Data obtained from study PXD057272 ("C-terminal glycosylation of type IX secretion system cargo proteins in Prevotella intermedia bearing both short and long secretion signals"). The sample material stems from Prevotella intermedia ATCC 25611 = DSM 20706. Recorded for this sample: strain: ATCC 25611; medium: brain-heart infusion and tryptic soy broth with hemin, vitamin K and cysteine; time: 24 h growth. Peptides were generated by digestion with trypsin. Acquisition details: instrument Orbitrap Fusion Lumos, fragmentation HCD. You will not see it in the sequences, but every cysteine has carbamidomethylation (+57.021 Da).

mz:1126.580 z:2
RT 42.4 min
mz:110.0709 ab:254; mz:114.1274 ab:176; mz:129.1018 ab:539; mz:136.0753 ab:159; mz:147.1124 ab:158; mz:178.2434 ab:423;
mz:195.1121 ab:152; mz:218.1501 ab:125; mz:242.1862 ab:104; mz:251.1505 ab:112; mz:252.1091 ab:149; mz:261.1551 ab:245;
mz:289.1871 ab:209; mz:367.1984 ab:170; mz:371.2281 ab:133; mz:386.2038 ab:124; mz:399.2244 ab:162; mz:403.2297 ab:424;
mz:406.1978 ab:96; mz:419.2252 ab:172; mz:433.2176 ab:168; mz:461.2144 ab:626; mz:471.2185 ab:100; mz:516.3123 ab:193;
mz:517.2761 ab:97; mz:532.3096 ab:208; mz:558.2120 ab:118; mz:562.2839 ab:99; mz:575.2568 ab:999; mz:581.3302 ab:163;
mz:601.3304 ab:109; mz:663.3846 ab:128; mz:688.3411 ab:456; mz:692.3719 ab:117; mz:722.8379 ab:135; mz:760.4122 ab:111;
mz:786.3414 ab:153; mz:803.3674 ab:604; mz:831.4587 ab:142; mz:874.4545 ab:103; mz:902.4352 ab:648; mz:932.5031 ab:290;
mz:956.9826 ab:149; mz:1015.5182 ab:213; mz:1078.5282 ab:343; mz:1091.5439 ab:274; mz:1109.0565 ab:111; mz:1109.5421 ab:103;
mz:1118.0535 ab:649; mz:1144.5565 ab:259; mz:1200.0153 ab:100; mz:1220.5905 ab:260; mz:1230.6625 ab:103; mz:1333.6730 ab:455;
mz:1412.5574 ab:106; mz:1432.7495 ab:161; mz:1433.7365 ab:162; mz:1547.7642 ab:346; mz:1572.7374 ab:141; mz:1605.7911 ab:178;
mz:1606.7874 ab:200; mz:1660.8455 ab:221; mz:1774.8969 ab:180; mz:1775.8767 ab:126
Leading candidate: LKELYCNTNALTALDLSANK (confidence 99%)
Modifications: only the fixed ones | Monoisotopic mass: 2251.1518 Da | Share of listed intensity explained: 23% | Backbone bonds with an ion: 11 of 19 | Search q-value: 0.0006 | Precursor neutral mass: 2251.145 Da | Residues the ladder does not order: L1-K2, L4-Y5, C6-T8, N9-L11, L14-D15, S17-A18
Fragment matches: {"129.1018": "y1-H2O", "136.0753": "immonium Y", "147.1124": "y1", "242.1862": "b2", "261.1551": "y2", "371.2281": "b3", "419.2252": "y4", "532.3096": "y5", "760.4122": "y7", "831.4587": "y8", "932.5031": "y9", "1118.0535": "precursor-NH3++", "1230.6625": "y12", "1605.7911": "y15", "1606.7874": "y15 13C"}